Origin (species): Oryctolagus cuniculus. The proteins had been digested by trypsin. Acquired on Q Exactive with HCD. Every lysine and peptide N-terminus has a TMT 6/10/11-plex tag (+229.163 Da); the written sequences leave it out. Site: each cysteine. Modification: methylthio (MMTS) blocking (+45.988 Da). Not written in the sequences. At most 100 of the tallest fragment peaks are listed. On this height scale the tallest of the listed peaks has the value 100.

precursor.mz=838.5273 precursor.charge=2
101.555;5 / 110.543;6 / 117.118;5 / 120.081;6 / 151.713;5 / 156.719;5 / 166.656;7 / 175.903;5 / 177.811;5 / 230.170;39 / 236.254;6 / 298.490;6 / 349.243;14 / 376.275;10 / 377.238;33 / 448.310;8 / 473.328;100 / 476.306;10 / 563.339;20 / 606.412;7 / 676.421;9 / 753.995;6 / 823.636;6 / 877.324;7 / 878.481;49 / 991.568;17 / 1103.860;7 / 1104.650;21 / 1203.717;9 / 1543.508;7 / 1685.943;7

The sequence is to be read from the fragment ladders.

From precursor m/z 838.5273 and charge 2+, the neutral mass comes to 1675.040 Da.

b ions read from the N-terminal end; the starting point is a proton (1.007):
b1 377.238: +376.231 = F with the terminal +229.16
b2 476.306: +99.068 = V
b3 563.339: +87.033 = S
b4 676.421: +113.082 = L/I
b6 878.481: +202.060 = a gap, perhaps A + M, or D + S
b7 991.568: +113.087 = L/I
b8 1104.650: +113.082 = L/I
b9 1203.717: +99.067 = V
Step from the final b ion to the whole peptide (MH+ - H2O): 454.32 = a gap, perhaps K(+229.16) + P

So far the sequence reads FVSL<gap 202.060>LLV<gap 454.32>, with masses in place of the unread parts. Read L as L or I.

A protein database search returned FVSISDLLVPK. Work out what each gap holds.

202.060: SD, 202.059 by calculation
454.32: PK[+229.1629], 454.311 by calculation
Peptide mass: 1675.033 Da (calculated).

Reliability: 0.99
Interpreted peaks:
120.081 → F immonium
230.170 → cleaved tag
349.243 → a1
376.275 → y1
377.238 → b1
448.310 → a2
473.328 → y2
476.306 → b2
563.339 → b3
676.421 → b4
878.481 → b6
991.568 → b7
1104.650 → b8
1203.717 → b9